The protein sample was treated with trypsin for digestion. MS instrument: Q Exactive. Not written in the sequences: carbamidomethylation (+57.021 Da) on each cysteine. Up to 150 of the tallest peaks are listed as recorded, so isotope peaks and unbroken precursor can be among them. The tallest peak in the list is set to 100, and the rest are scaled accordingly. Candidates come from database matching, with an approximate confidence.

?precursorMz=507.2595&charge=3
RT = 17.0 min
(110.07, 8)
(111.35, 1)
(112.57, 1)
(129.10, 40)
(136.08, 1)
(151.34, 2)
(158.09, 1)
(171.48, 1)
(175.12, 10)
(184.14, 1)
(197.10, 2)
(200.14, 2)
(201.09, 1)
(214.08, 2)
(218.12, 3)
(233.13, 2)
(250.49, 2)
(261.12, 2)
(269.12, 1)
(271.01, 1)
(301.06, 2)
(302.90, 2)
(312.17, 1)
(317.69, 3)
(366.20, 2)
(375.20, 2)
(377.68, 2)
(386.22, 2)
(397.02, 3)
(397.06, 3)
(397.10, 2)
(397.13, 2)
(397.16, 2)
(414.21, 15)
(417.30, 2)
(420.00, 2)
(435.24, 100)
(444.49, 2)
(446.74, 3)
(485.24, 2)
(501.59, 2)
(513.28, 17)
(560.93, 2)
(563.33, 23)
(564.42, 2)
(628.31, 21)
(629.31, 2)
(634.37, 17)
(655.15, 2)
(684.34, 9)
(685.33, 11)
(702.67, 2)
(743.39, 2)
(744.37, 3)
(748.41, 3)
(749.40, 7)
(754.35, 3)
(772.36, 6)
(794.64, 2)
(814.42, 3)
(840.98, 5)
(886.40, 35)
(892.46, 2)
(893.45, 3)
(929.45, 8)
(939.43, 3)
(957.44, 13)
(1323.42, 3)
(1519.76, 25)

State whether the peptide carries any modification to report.
Yes. To report: deamidation on N6.

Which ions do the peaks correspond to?
  175.12 y1+
  435.24 y3+
  218.12 y3++
  563.33 y4+
  634.37 y5+
  317.69 y5++
  748.41 y6+
  892.46 y8+
  446.74 y8++
  414.21 b4+
  513.28 b5+
  628.31 b6+
  685.33 b7+
  772.36 b8+
  886.40 b9+
  957.44 b10+
  158.09 y1-NH3+
  366.20 y6-NH3++
  197.10 b2-NH3+
  754.35 b8-H2O+
  377.68 b8-H2O++
  939.43 b10-H2O+
  386.22 a4+
  744.37 a8+
  929.45 a10+
  501.59 precursor-NH3+++
  1519.76 precursor+
  200.14 internal AK
  201.09 internal AE
  233.13 internal PY-CO
  261.12 internal PY
  136.08 imm Y
  629.31 b6+ isotope

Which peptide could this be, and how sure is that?
GRAEVN(deam)GSNAKPYR
Confidence in the match: 99%
Also possible: none

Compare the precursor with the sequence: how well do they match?
m/z (calc) = 507.2586; error = +1.8 ppm.

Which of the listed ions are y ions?
y1, y3, y4, y5, y6 and y8.

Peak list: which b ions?
b4, b5, b6, b7, b8, b9 and b10.

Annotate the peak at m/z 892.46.
The peak at m/z 892.46 is y8+: the last 8 residues (GSNAKPYR), charge 1+.